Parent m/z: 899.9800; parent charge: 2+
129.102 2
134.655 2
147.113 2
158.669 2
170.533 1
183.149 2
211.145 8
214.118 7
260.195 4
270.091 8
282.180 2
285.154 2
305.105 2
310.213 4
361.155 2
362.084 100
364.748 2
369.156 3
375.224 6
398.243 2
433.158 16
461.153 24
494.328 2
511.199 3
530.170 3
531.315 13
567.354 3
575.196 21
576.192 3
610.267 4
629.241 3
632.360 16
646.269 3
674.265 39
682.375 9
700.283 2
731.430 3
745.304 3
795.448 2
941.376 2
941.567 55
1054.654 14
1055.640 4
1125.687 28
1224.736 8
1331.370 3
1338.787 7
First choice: C(+39.99)AM(+15.99)VNVALPLVTGVDLK
Estimated confidence: medium, 75%
Lower-ranked matches: nothing close
Observed mass: 1797.945 Da
Marked peaks:
* 147.113 = y1
* 260.195 = y2
* 375.224 = y3
* 531.315 = y5
* 632.360 = y6
* 731.430 = y7
* 941.567 = y9
* 1054.654 = y10
* 1125.687 = y11
* 1338.787 = y13
* 362.084 = b3
* 461.153 = b4
* 575.196 = b5
* 674.265 = b6
* 745.304 = b7
* 129.102 = y1-H2O
* 511.199 = b5-CH4SO
* 610.267 = b6-CH4SO
* 433.158 = a4
* 646.269 = a6
* 183.149 = internal LP-CO
* 211.145 = internal LP
* 214.118 = internal VN
* 282.180 = internal ALP
* 285.154 = internal NVA
* 310.213 = internal PLV
* 361.155 = internal M(+15.99)VN
* 398.243 = internal NVAL
* 567.354 = internal PLVTGV

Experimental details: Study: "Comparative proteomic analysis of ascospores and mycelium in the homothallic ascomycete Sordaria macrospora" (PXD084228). This one is from Sordaria macrospora. Conditions of this sample: genotype: wild type; medium: SWG medium. Protein digestion was performed with trypsin. Acquisition details: instrument Q Exactive HF, fragmentation HCD.